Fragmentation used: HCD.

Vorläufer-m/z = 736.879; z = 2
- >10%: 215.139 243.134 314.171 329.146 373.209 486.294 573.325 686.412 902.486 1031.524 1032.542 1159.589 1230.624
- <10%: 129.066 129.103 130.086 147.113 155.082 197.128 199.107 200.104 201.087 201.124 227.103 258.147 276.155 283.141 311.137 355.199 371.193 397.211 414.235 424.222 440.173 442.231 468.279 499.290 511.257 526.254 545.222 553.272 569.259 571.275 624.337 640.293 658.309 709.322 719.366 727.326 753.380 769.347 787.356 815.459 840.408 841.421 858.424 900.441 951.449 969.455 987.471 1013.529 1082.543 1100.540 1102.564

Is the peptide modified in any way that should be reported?
No, there is none to report.

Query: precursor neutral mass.
1471.743 Da, where the mass equals 2 times (m/z − 1.00728).

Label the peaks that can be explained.
147.113 is y1 | 276.155 is y2 | 373.209 is y3 | 486.294 is y4 | 573.325 is y5 | 686.412 is y6 | 815.459 is y7 | 902.486 is y8 | 1031.524 is y9 | 1102.564 is y10 | 1159.589 is y11 | 1230.624 is y12 | 243.134 is b2 | 314.171 is b3 | 371.193 is b4 | 442.231 is b5 | 571.275 is b6 | 658.309 is b7 | 787.356 is b8 | 900.441 is b9 | 987.471 is b10 | 1100.540 is b11 | 129.103 is y1-H2O | 130.086 is y1-NH3 | 258.147 is y2-H2O | 355.199 is y3-H2O | 468.279 is y4-H2O | 424.222 is b5-H2O | 640.293 is b7-H2O | 769.347 is b8-H2O | 969.455 is b10-H2O | 1082.543 is b11-H2O | 215.139 is a2 | 414.235 is a5 | 129.066 is AG internal | 199.107 is PE-CO internal | 200.104 is AGA internal | 201.087 is EA internal | 201.124 is LS internal | 227.103 is PE internal | 329.146 is EAGA internal

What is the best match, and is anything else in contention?
LEAGAESELSLPEK
Match confidence: 99%

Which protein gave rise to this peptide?
Phosphatidate phosphatase LPIN3 (LPIN3, Q9BQK8), residues 166 to 179.

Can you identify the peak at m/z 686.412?
The peak at m/z 686.412 is the ion y6, which here means the last 6 residues (LSLPEK), charge 1+.

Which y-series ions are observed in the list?
y1, y2, y3, y4, y5, y6, y7, y8, y9, y10, y11 and y12.